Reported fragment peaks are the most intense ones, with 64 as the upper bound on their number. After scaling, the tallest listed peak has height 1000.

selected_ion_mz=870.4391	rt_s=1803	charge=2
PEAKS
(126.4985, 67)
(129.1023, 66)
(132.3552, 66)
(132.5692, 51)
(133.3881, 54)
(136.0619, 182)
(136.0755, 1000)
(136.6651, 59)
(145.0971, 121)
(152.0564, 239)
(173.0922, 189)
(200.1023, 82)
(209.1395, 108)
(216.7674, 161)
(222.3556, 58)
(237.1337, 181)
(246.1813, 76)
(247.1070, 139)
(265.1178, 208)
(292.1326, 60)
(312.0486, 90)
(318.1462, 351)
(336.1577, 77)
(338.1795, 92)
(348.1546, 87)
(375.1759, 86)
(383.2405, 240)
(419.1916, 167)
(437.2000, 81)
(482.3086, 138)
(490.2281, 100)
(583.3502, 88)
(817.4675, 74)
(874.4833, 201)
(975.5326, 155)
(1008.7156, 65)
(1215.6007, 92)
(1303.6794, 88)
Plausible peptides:
#1 ATYTAQETGPHTVHVK: secure
Modifications: none; Calculated mass: 1738.8638 Da; Error: -0.1 ppm; Matched intensity: 76%; Bonds covered: 10 of 15; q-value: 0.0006; Source protein: Calponin-homology (CH) domain-containing protein (PROFUN_04164, A0A2P6NVT1); Protein's organism: Planoprotostelium fungivorum
Peak labels: 129.1023 y1-H2O+; 136.0755 Imm-Y; 145.0971 a2+; 173.0922 b2+; 200.1023 internal AQ; 209.1395 internal VH-CO; 237.1337 internal VH; 246.1813 y2+; 247.1070 internal TY-H2O; 265.1178 internal TY; 318.1462 b3-H2O+; 336.1577 b3+; 338.1795 internal HTV; 383.2405 y3+; 419.1916 b4-H2O+; 437.2000 b4+; 482.3086 y4+; 490.2281 b5-H2O+; 583.3502 y5+; 817.4675 y7+; 874.4833 y8+; 975.5326 y9+; 1215.6007 y11-NH3+; 1303.6794 y12+

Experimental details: Species in the dataset: Lodderomyces parapsilosis and Planoprotostelium fungivorum. Amoebae sonicated; granule-enriched pellet extracted with 2% acetic acid, concentrated (10 kDa filter), reduced, alkylated, precipitated, trypsin/LysC digested; nano-LC (Acclaim PepMap C18, 50 cm) on Q Exactive HF, positive mode, data-dependent Top15 HCD. The sample: material: amoeba trophozoite cytoplasmic granules; medium: 2 mM phosphate buffer with Candida parapsilosis as food; extract: 2% acetic acid extract of membrane pellet, 10 kDa concentrated. Proteins were cut into peptides with trypsin. For these measurements the instrument was Q Exactive HF.